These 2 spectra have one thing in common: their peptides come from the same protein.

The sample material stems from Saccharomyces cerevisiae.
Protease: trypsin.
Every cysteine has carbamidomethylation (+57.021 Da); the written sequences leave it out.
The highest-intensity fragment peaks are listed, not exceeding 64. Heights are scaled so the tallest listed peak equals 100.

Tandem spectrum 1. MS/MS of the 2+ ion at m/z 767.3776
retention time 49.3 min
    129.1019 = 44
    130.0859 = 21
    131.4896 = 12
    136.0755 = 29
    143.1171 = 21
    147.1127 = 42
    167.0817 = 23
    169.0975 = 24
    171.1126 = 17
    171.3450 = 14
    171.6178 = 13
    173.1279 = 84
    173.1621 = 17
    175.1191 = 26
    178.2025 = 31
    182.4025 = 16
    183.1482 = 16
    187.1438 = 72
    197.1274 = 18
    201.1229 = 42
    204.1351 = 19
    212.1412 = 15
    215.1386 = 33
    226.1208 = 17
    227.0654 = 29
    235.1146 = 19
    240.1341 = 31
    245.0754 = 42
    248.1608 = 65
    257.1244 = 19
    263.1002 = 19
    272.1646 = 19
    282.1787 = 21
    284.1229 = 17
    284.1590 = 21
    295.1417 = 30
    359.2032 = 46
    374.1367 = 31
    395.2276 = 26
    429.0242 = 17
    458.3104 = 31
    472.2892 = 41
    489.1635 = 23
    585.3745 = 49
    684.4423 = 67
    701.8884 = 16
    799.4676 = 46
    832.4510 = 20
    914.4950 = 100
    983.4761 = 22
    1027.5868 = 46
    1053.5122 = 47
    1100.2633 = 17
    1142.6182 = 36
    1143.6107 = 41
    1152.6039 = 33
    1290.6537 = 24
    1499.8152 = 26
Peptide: EDFDLDDVILSPR [99%]
Identified fragments: 175.1191 [y1], 227.0654 [b2-H2O], 245.0754 [b2], 359.2032 [y3], 374.1367 [b3-H2O], 472.2892 [y4], 489.1635 [b4-H2O], 585.3745 [y5], 684.4423 [y6], 799.4676 [y7], 914.4950 [y8], 1027.5868 [y9], 1142.6182 [y10]

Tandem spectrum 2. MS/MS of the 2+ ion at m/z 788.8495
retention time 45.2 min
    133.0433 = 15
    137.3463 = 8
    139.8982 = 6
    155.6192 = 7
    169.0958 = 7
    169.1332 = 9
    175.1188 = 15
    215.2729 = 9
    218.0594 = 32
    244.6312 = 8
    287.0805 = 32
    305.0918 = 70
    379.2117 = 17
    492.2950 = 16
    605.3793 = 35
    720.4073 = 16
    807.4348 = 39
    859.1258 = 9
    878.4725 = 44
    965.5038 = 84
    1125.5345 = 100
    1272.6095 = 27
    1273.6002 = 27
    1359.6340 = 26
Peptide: CGSFCSASDILGFR [99%]
Identified fragments: 133.0433 [a1], 175.1188 [y1], 218.0594 [b2], 287.0805 [b3-H2O], 305.0918 [b3], 379.2117 [y3], 492.2950 [y4], 605.3793 [y5], 720.4073 [y6], 807.4348 [y7], 878.4725 [y8], 965.5038 [y9], 1125.5345 [y10], 1272.6095 [y11], 1359.6340 [y12]

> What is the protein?
Nucleoporin NUP170 (NUP170, P38181).